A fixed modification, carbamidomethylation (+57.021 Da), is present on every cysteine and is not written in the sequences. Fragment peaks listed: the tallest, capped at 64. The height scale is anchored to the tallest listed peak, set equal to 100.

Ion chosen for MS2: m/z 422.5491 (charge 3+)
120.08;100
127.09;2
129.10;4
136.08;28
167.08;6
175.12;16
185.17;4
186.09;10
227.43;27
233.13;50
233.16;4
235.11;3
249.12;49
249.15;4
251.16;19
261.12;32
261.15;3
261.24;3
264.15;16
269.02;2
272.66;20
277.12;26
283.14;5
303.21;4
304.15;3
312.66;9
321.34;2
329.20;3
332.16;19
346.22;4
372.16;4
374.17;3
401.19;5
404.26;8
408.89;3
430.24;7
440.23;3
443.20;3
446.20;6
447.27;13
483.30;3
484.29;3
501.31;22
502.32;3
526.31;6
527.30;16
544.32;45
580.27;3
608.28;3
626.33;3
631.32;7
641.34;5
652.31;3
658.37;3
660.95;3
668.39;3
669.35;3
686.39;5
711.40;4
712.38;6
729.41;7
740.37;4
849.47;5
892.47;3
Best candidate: FEPYANPTK[Carbamyl]R, 90%
Formula: C57H84N16O17
Calculated mass: 1264.6200 Da
Intensity explained: 71%
Backbone bonds with an ion: 8 of 9
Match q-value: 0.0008
Measured neutral mass: 1264.625 Da
Stretches of unproven order: F1-E2
Marked peaks:
| m/z | ion |
|---|---|
| 175.12 | y1 |
| 346.22 | y2 |
| 447.27 | y3 |
| 544.32 | y4 |
| 272.66 | y4^2 |
| 658.37 | y5 |
| 729.41 | y6 |
| 892.47 | y7 |
| 277.12 | b2 |
| 374.17 | b3 |
| 608.28 | b5 |
| 329.20 | y2-NH3 |
| 430.24 | y3-NH3 |
| 526.31 | y4-H2O |
| 527.30 | y4-NH3 |
| 264.15 | y4-NH3^2 |
| 641.34 | y5-NH3 |
| 711.40 | y6-H2O |
| 712.38 | y6-NH3 |
| 249.12 | a2 |
| 580.27 | a5 |
| 233.13 | internal-PY-CO |
| 235.11 | internal-YA |
| 261.12 | internal-PY |
| 283.14 | internal-ANP |
| 332.16 | internal-PYA |
| 446.20 | internal-PYAN |
| 120.08 | imm F |
| 136.08 | imm Y |

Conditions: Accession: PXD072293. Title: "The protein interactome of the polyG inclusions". Source species: Homo sapiens. Recorded for this sample: strain: HEK293T; material: cells; genotype: nuclear polyG-EGFP overexpression; treatment: transfection with polyG-EGFP plasmid; time: 48 hours post transfection; extract: purified sarcosyl-insoluble inclusion fraction. The proteins had been digested by trypsin. The measurements used timsTOF Pro as the mass spectrometer and HCD for fragmentation.